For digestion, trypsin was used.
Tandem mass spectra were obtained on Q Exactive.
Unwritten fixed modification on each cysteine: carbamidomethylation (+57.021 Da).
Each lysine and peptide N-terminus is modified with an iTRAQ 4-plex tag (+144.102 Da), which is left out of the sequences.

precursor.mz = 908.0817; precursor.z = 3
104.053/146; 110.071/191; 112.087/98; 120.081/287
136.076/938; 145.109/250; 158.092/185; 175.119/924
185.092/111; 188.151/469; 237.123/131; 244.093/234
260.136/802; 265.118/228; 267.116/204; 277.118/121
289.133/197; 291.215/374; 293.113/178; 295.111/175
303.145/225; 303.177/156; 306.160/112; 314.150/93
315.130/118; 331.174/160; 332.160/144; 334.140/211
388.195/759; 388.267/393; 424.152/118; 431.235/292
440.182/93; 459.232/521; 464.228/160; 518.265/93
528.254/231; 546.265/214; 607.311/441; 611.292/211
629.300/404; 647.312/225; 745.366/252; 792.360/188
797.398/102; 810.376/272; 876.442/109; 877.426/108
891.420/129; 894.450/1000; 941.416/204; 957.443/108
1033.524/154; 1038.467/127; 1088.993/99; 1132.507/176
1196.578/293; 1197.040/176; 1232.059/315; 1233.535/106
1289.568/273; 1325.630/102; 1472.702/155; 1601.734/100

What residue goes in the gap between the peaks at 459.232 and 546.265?
The gap equals 87.033 and corresponds to serine (S), which has a residue mass of 87.032.

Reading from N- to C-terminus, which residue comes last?
R, that is, arginine.

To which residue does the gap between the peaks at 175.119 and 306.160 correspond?
The residue matching the gap of 131.041 is methionine (M), residue mass 131.040.

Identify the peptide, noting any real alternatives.
* DAGASTYMYEFEYRPSFVSAMR, probability 0.99

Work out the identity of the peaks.
104.053 is Imm-M, 112.087 is Imm-R-NH3, 120.081 is Imm-F, 136.076 is Imm-Y, 145.109 is cleaved tag, 158.092 is y1-NH3, 175.119 is y1, 185.092 is PS internal, 237.123 is TY-CO internal, 260.136 is b1, 265.118 is TY internal, 267.116 is YM-CO internal, 277.118 is EF internal, 289.133 is y2-NH3, 293.113 is YE internal, 295.111 is YM internal, 303.177 is a2, 306.160 is y2, 314.150 is PSF-H2O internal, 331.174 is b2, 332.160 is PSF internal, 388.195 is b3, 424.152 is MYE internal, 431.235 is a4, 440.182 is YEF internal, 459.232 is b4, 464.228 is y4, 518.265 is PSFVS internal, 528.254 is b5-H2O, 546.265 is b5, 607.311 is y10++, 629.300 is b6-H2O, 647.312 is b6, 745.366 is y12++, 792.360 is b7-H2O, 797.398 is y7, 810.376 is b7, 876.442 is y8-H2O, 877.426 is y8-NH3, 891.420 is y14++, 894.450 is y8, 941.416 is b8, 1033.524 is y9-NH3, 1038.467 is y16++, 1088.993 is y17++, 1132.507 is y18++, 1196.578 is y10-NH3, 1232.059 is y21++, 1325.630 is y11-NH3, 1472.702 is y12-NH3, 1601.734 is y13-NH3

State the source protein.
Carboxylesterase 1D (Ces1d, Q8VCT4), residues 437 to 458.

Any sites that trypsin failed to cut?
Zero.

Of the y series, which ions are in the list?
y1, y2, y4, y7, y8, y10, y12, y14, y16, y17, y18 and y21.